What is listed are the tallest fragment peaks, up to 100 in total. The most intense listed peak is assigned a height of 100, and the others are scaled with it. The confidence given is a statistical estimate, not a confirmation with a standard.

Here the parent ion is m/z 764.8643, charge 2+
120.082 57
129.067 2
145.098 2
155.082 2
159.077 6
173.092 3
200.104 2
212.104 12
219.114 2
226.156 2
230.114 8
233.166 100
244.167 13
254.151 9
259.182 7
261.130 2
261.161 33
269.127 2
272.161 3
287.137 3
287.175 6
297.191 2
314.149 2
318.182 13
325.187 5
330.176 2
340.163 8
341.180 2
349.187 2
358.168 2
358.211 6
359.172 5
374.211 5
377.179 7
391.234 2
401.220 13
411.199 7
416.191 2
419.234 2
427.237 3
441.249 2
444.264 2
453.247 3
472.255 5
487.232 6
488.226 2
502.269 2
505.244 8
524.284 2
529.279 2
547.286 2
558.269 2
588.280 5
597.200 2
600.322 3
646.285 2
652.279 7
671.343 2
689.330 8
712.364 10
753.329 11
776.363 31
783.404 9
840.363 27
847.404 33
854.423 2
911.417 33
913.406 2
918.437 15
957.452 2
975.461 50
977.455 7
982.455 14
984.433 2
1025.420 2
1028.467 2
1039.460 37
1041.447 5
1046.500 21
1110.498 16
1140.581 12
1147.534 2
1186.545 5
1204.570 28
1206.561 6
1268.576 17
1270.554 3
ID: FIGTAGAASTM(ox)M(ox)NPK
Match confidence: 0.99
Alternatives: none close
Mods: oxidation on M11 and oxidation on M12 | Elemental formula: C64H105N17O22S2 | Share of listed intensity explained: 75% | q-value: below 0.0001 | Measured neutral mass: 1527.714 Da | Order not fixed by the main ion series: F1-I2, P14-K15
Annotation: y2 = 244.17, y3 = 358.21, y4 = 505.24, y5 = 652.28, y6 = 753.33, y7 = 840.36, y10 = 1039.46, y11 = 1110.50, y13 = 1268.58, b2 = 261.16, b3 = 318.18, b4 = 419.23, b6 = 547.29, y2-H2O = 226.16, y3-NH3 = 341.18, y4-CH4SO = 441.25, y4-H2O = 487.23, y4-NH3 = 488.23, y5-CH4SO = 588.28, y6-CH4SO = 689.33, y7-CH4SO = 776.36, y8-CH4SO = 847.40, y9-CH4SO = 918.44, y10-CH4SO = 975.46, y11-CH4SO = 1046.50, y13-CH4SO = 1204.57, b4-H2O = 401.22, b5-H2O = 472.26, b6-H2O = 529.28, b7-H2O = 600.32, a2 = 233.17, a4 = 391.23, int AG = 129.07, int TA-CO = 145.10, int TA-H2O = 155.08, int GT = 159.08, int TA = 173.09, int AGA = 200.10, int NP = 212.10, int GTA = 230.11, int IGT-H2O = 254.15, int IGT = 272.16, int GTAG = 287.14, imm F = 120.08

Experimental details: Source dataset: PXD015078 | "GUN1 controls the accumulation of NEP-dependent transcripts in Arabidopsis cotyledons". The biological material was derived from Arabidopsis thaliana. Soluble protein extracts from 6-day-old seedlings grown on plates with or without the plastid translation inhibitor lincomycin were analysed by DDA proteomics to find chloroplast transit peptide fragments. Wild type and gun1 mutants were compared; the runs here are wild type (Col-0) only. The sample: strain: Col-0; genotype: wild type; material: seedlings (cotyledons); treatment: none (no lincomycin); time: 6 days after sowing; extract: soluble protein fraction. Proteolytic enzyme: trypsin. Source instrument: Q Exactive.